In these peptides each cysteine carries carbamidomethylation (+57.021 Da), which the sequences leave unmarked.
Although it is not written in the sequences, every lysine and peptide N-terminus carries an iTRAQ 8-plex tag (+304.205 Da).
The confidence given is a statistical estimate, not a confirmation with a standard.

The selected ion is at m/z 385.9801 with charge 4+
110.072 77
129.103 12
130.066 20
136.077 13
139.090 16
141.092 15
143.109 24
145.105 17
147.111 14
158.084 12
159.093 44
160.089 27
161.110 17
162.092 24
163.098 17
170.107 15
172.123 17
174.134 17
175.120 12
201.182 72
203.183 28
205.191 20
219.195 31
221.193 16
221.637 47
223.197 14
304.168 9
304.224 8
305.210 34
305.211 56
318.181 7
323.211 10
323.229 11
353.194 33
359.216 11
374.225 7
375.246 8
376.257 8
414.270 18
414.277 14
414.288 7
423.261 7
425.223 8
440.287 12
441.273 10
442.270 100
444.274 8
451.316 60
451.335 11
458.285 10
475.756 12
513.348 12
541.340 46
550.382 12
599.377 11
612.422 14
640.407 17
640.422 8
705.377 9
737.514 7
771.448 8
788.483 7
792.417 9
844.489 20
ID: HVVFGM[+15.9949]VK, 90%
Molecular formula: C57[13C]14H117N17[15N]2O16S
Calculated monoisotopic mass: 1539.9057 Da
Precursor mass error: -9.3 ppm
Intensity explained: 36%
Cleavages seen: 6 of 7
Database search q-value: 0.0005
Measured neutral mass: 1539.891 Da
Order not fixed by the main ion series: F4-G5
Fragment matches: 110.072 -> imm(H) | 221.637 -> b1++ | 305.211 -> cleaved tag | 414.277 -> a1+ | 442.270 -> b1+ | 451.316 -> y1+ | 513.348 -> a2+ | 541.340 -> b2+ | 550.382 -> y2+ | 612.422 -> a3+ | 640.407 -> b3+ | 844.489 -> b5+

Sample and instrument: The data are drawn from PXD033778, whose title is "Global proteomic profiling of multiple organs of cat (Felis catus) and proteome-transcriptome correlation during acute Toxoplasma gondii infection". In terms of species, the sample is from Felis catus. Recorded for this sample: time: 7 days post-infection. Digested with trypsin. The instrument in this experiment was TripleTOF 5600.